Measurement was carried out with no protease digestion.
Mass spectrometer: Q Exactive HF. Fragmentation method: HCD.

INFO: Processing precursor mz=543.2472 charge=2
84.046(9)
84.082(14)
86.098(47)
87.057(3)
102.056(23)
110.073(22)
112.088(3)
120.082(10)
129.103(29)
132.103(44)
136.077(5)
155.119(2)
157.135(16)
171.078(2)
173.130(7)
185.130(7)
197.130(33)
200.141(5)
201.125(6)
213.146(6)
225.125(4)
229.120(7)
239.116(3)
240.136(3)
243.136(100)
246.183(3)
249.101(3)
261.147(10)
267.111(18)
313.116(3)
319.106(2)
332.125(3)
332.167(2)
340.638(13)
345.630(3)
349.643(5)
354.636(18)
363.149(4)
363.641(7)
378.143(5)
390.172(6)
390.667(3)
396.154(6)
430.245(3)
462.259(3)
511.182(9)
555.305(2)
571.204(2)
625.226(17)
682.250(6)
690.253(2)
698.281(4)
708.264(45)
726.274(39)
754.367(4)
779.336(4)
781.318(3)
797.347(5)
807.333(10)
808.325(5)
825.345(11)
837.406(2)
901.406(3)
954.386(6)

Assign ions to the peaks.
y1 +L at 132.103, y2 +E at 261.147, b2 +HE at 267.111, b3 +E at 396.154, b4 +D at 511.182, b5 +N at 625.226, b5(2+) at 313.116, b6 +T at 726.274, b6(2+) at 363.641, b7 +V at 825.345, b8 +E at 954.386, y2-H2O at 243.136, b2-H2O at 249.101, b3-H2O at 378.143, b6-H2O at 708.264, b6-H2O(2+) at 354.636, b7-H2O at 807.333, b7-NH3 at 808.325, a2 at 239.116, a6 at 698.281, a7 at 797.347, int(TV-CO) at 173.130, int(TV) at 201.125, int(VE) at 229.120, E-H2O immonium at 84.046, L/I immonium at 86.098, N immonium at 87.057, E immonium at 102.056, H immonium at 110.073

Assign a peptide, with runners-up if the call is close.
{"HEEDNTVEL": 0.99}